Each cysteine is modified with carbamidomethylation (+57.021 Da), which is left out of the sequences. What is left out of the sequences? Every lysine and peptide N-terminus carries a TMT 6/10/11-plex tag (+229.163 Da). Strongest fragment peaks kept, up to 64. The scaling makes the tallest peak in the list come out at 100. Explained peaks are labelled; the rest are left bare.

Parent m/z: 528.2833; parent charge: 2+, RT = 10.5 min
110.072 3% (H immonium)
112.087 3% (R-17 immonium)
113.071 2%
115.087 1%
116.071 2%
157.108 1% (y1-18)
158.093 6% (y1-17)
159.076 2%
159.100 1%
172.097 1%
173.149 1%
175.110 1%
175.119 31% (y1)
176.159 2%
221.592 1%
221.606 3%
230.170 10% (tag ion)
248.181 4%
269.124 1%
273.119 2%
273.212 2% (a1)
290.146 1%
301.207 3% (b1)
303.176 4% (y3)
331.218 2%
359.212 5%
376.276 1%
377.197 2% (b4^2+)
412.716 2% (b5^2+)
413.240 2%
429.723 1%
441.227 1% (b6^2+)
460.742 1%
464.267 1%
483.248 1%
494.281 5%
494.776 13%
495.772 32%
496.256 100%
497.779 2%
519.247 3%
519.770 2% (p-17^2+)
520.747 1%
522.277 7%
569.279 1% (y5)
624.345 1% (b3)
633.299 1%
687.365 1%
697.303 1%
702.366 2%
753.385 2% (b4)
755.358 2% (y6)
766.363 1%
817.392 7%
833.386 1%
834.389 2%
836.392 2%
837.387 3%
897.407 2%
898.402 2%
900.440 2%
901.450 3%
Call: AWHEAGR (0.95)
PTMs: only the fixed ones; Calculated mass: 1054.5511 Da; Mass error: +0.9 ppm; Backbone bonds with an ion: 6 of 6; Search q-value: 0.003; Precursor neutral mass: 1054.552 Da; Residues the ladder does not order: none

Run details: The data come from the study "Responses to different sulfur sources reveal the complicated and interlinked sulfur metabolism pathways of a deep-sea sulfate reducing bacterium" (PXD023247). The material is from Oceanidesulfovibrio marinus. Sample details: run type: fraction series; strain: CS1; material: cells. Proteins were digested with trypsin. How were the spectra acquired? On Q Exactive Plus, using HCD.